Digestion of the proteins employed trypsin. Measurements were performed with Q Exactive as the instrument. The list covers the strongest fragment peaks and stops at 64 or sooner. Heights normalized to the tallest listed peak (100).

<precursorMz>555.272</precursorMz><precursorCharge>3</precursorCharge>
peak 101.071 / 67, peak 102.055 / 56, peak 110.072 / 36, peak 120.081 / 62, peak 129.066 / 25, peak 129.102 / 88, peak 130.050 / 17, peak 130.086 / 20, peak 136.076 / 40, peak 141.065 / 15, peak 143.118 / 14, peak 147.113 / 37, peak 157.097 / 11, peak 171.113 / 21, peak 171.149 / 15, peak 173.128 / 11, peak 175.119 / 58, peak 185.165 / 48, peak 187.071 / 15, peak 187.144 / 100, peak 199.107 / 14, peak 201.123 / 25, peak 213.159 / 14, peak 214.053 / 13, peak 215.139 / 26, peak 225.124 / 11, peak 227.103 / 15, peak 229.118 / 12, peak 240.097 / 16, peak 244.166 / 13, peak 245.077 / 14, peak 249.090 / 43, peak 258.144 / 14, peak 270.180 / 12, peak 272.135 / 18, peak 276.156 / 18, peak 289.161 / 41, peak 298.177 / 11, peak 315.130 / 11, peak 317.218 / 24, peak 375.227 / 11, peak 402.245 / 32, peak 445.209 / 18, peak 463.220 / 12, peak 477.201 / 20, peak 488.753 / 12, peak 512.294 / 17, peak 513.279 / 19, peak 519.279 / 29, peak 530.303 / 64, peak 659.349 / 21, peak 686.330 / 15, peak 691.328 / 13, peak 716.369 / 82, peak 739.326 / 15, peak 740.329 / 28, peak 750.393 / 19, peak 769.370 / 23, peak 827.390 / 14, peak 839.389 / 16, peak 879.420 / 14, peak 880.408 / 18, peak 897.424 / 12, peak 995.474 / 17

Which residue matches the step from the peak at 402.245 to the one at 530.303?
Between the peaks lies a gap of 128.058, matching glutamine (Q), for which the residue mass is 128.059.

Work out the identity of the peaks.
y1: 175.119
y2: 289.161
y3: 402.245
y4: 530.303
y5: 659.349
y6: 716.369
b2: 215.139
b4: 463.220
b6: 691.328
y2-NH3: 272.135
y4-H2O: 512.294
y4-NH3: 513.279
b3-H2O: 298.177
b4-H2O: 445.209
a2: 187.144
internal-EQG: 315.130
internal-TM[+15.9949]LD: 477.201
imm Q: 101.071
imm E: 102.055

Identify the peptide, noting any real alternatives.
* TITM[+15.9949]LDEQGEQLNR	high, 99%